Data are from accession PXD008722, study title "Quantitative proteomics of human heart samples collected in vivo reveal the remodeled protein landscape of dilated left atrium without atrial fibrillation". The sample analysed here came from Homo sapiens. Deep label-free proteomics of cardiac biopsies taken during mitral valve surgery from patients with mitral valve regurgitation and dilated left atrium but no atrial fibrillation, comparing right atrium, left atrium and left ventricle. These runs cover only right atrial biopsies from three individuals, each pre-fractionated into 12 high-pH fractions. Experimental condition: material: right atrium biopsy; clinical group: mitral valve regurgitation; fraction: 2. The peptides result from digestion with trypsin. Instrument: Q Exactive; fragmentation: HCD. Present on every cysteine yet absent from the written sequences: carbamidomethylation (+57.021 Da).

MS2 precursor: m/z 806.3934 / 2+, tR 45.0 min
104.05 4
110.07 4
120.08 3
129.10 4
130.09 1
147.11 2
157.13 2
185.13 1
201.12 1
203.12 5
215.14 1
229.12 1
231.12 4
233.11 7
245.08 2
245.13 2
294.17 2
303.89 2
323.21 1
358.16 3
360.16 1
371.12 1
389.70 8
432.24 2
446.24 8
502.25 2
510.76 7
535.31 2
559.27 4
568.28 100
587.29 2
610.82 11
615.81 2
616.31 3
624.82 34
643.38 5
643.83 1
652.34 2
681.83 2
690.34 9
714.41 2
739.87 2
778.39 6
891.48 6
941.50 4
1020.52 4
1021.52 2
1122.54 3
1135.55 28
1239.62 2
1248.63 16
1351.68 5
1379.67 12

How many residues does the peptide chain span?
13 residues long.

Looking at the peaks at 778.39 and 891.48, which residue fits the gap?
Observed 113.09, residue mass 113.08, matched to leucine or isoleucine (L/I).

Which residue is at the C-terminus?
D = aspartate.

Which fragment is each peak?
{"568.28": "b9 2+", "624.82": "b10 2+", "1135.55": "b9", "1248.63": "b10", "1379.67": "b11", "690.34": "b11 2+", "389.70": "b6 2+", "446.24": "b7 2+", "510.76": "b8 2+", "233.11": "y2", "778.39": "b6", "891.48": "b7", "1351.68": "a11", "203.12": "int MV-CO", "1020.52": "b8", "559.27": "b9-H2O 2+", "231.12": "int MV", "110.07": "imm. H", "104.05": "imm. M", "358.16": "int IED", "616.31": "b10-NH3 2+", "535.31": "b4", "615.81": "b10-H2O 2+", "739.87": "b12 2+", "245.08": "int ED", "294.17": "b2", "502.25": "b8-NH3 2+", "681.83": "b11-NH3 2+", "245.13": "int LM", "229.12": "int DL", "201.12": "int DL-CO", "360.16": "int DLM"}

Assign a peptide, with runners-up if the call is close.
{"HRLQNEIEDLMVD": 0.99}

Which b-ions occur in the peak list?
b2, b4, b6, b7, b8, b9, b10, b11 and b12.